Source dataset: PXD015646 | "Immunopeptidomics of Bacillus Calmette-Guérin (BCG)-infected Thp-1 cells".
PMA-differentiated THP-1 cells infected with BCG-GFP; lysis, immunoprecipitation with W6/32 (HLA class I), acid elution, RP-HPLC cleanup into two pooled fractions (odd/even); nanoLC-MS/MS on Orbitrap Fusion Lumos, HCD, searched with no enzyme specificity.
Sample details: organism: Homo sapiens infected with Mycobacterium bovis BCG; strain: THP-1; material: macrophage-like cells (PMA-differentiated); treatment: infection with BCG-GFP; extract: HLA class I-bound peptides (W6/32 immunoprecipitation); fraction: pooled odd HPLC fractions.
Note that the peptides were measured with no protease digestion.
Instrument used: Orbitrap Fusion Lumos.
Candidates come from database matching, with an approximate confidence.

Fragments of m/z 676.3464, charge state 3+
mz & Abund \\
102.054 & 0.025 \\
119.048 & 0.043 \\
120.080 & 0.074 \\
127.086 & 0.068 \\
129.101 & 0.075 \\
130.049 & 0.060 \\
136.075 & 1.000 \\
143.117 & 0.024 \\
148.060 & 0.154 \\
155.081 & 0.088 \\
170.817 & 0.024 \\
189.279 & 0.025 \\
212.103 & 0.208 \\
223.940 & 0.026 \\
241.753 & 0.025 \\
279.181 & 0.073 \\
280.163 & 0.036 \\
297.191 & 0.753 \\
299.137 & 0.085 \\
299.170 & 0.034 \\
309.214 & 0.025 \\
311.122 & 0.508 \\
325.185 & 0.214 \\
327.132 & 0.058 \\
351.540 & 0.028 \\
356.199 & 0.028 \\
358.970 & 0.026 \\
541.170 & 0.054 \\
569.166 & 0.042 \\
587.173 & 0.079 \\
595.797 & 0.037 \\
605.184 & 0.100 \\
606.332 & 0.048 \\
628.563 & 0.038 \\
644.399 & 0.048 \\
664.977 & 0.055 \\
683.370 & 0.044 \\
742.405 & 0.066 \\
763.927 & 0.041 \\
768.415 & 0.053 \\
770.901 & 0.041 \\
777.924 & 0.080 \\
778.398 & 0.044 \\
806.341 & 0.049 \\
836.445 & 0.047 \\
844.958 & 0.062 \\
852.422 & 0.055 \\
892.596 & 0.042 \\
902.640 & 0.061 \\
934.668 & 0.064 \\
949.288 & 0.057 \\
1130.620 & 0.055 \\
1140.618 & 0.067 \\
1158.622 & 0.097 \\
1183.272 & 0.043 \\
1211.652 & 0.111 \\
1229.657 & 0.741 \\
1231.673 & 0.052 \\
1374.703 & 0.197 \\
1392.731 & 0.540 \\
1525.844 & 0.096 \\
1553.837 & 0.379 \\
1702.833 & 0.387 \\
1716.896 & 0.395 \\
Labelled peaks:
- y1, 148.060
- y2, 311.122
- y15, 1702.833
- b2, 155.081
- b3, 212.103
- b4, 325.185
- b11, 1140.618
- b12, 1211.652
- b12++, 606.332
- b16, 1553.837
- b17, 1716.896
- y1-H2O, 130.049
- b16-H2O++, 768.415
- a2, 127.086
- a4, 297.191
- a16, 1525.844
- YY-CO internal, 299.137
- YY internal, 327.132
- imm(E), 102.054
- imm(F), 120.080
- imm(Y), 136.075
Candidates, best first:
  GPGIPGRFTKEAGTLAYYE, probability 0.90
Mass error: +0.7 ppm; Explained intensity: 59%; Protein: Chitinase-3-like protein 1 (CHI3L1, P36222); Measured neutral mass: 2026.017 Da; Residues the ladder does not order: G1-P2, P5-E11, G13-A16